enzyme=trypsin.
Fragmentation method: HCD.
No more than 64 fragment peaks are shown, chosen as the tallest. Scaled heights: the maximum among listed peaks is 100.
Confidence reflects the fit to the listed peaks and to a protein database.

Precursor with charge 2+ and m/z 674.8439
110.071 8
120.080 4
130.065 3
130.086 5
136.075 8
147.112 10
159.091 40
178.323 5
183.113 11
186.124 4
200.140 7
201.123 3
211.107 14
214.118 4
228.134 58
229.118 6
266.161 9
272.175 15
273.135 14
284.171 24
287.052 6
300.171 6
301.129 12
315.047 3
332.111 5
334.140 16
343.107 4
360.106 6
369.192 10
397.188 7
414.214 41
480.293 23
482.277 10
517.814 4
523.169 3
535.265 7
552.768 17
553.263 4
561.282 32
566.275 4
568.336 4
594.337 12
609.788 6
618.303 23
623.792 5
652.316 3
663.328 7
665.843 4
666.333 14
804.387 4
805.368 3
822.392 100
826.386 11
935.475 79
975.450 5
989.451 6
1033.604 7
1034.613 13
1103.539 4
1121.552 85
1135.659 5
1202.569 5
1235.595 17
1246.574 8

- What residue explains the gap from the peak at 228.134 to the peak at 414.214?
  Peak-to-peak difference 186.080; matches tryptophan (W), residue mass 186.079.

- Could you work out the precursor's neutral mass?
  1347.673 Da, obtained as 2 × (m/z − 1.00728).

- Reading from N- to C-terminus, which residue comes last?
  Lysine, i.e. K.

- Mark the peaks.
  y1+ 147.112, y2+ 284.171, y4+ 480.293, y5+ 594.337, y6+ 822.392, y7+ 935.475, y8+ 1121.552, y8++ 561.282, y9+ 1235.595, y9++ 618.303, b2+ 228.134, b3+ 414.214, b9+ 1202.569, y1-NH3+ 130.086, y2-H2O+ 266.161, y6-NH3+ 805.368, y8-NH3++ 552.768, y9-NH3++ 609.788, b2-NH3+ 211.107, b3-NH3+ 397.188, a2+ 200.140, p-H2O++ 665.843, p-NH3++ 666.333, internal-WI-CO 272.175, internal-NW-CO 273.135, internal-WI 300.171, internal-NW 301.129, internal-C[Nethylmaleimide]N 343.107, imm H 110.071, imm W 159.091

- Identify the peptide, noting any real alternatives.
  INWIC[Nethylmaleimide]NPVHK (prob. 99%)

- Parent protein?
  Ribosomal protein L15 (B0I71DRAFT_133141, A0A1H6PUB5, Yarrowia lipolytica), residues 148 to 157 (not unique: other genes encoding it, 3).

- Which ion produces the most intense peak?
  Ion y6+ is the peak at m/z 822.392: the last 6 residues (CNPVHK), charge 1+.

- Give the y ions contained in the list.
  y1, y2, y4, y5, y6, y7, y8 and y9.